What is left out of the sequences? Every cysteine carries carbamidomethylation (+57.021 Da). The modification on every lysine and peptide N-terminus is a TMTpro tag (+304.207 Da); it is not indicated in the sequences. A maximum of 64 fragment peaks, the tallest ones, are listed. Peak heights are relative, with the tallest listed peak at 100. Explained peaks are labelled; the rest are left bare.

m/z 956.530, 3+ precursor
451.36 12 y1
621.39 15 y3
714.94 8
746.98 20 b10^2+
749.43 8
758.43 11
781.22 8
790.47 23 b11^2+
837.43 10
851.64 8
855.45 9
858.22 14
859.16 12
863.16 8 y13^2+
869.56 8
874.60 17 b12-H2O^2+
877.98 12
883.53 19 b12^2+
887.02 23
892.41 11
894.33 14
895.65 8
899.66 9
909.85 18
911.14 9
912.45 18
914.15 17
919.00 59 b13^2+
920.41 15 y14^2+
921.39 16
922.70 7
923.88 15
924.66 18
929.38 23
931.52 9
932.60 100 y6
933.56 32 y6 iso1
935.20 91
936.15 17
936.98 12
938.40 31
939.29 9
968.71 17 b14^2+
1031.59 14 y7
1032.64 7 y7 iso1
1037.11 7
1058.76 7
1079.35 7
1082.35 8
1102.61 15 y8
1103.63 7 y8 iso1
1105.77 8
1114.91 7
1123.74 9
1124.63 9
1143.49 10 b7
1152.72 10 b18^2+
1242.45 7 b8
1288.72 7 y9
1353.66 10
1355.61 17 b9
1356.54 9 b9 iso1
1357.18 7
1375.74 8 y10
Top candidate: M[Oxidation]M[Oxidation]ITSQDVLHSWAVPTLGLK (99%)
Intensity explained: 44% | Cleavages seen: 12 of 19 | Protein match: Cytochrome c oxidase subunit 2 (MT-CO2, P00403) | Protein positions: 152-171 | Stretches of unproven order: M1-Q6, P15-L17

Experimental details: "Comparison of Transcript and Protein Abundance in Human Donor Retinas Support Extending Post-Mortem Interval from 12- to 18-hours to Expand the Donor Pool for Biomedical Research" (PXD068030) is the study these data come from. Organism: Homo sapiens. Sample details: material: retina (macular punch inferior to fovea); mixed in multiplex: post-mortem interval 12 h and 18 h, 7 donors; fraction: high pH fraction 35% acetonitrile. The sample was digested using trypsin. These are CID spectra acquired on Orbitrap Eclipse. The fragment scans are low resolution (about ±0.5 m/z).